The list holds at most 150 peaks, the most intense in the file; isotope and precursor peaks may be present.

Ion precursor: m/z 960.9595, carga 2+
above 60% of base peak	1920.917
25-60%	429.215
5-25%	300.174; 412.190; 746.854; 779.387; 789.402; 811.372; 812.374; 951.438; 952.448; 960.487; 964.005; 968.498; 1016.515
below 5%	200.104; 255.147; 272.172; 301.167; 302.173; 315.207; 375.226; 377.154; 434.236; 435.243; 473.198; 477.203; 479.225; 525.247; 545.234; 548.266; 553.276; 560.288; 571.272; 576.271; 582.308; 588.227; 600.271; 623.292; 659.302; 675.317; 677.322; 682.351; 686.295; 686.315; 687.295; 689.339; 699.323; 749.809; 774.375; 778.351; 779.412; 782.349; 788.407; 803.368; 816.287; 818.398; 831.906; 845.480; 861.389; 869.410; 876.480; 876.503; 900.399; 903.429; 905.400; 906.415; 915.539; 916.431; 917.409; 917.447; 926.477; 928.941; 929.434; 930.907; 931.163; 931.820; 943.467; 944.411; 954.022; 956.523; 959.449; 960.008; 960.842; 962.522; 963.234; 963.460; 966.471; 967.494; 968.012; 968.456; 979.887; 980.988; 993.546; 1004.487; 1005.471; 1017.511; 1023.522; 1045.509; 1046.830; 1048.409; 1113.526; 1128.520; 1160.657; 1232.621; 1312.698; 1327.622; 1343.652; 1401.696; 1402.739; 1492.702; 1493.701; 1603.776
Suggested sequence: WLEPYTDVEIDNMPAK (0.99)
Chemical formula: C87H129N19O28S
Calculated mass: 1919.8975 Da
Error: +3.6 ppm
Intensity explained: 42%
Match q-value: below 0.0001
Precursor neutral mass: 1919.904 Da
Residues the ladder does not order: W1-L2, P4-Y5, T6-D7, N12-M13, P14-K16
Matched peaks:
  1920.917 prec
  429.215 b3
  746.854 y13^2+
  1016.515 y9
  811.372 y14^2+
  300.174 b2
  1017.511 y9 M+1
  272.172 a2
  477.203 internal-PYTD
  315.207 y3
  560.288 y5
  675.317 y6
  689.339 b5
  788.407 y7
  917.447 y8
  900.399 y8-17
  905.400 b7
  576.271 internal-PYTDV
  1004.487 b8
  1113.526 y10-18
  1492.702 y13

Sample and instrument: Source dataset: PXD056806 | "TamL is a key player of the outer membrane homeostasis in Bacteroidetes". The biological source of the sample is Flavobacterium johnsoniae. The peptides result from digestion with trypsin. Which instrument? timsTOF Pro.